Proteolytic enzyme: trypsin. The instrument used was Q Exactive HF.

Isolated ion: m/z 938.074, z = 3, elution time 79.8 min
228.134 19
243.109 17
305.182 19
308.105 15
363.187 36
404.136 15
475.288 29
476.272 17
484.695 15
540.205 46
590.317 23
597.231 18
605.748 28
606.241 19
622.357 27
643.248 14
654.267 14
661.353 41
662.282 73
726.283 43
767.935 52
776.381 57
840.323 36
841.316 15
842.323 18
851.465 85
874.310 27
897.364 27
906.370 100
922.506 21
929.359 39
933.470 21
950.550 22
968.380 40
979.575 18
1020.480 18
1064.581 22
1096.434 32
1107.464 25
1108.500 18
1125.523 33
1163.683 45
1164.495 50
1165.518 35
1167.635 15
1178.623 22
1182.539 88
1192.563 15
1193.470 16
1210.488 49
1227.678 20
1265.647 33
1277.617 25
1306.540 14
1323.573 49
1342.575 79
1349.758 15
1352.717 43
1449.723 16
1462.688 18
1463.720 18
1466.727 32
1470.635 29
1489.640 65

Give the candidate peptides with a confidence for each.
HGESEWNQQNLFC(cam)GWYDANLSEK
Confidence: 0.99

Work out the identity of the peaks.
228.134	int NL
243.109	int NQ
308.105	int FC(cam)
363.187	y3
404.136	int C(cam)GW
476.272	y4
484.695	b8(2+)
540.205	b5
590.317	y5
597.231	b10-NH3(2+)
605.748	b10(2+)
661.353	y6
662.282	b11(2+)
726.283	b6
776.381	y7
840.323	b7
968.380	b8
1096.434	b9
1108.500	y9-NH3
1125.523	y9
1165.518	y10-NH3
1182.539	y10
1193.470	b10-NH3
1210.488	b10
1306.540	b11-NH3
1323.573	b11
1342.575	y11
1470.635	b12
1489.640	y12

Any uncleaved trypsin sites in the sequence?
Zero missed sites.

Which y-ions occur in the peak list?
y3, y4, y5, y6, y7, y9, y10, y11 and y12.

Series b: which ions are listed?
b5, b6, b7, b8, b9, b10, b11 and b12.

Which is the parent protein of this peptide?
Phosphoglycerate mutase (A0A7M7G4Q8), residues 11 to 33.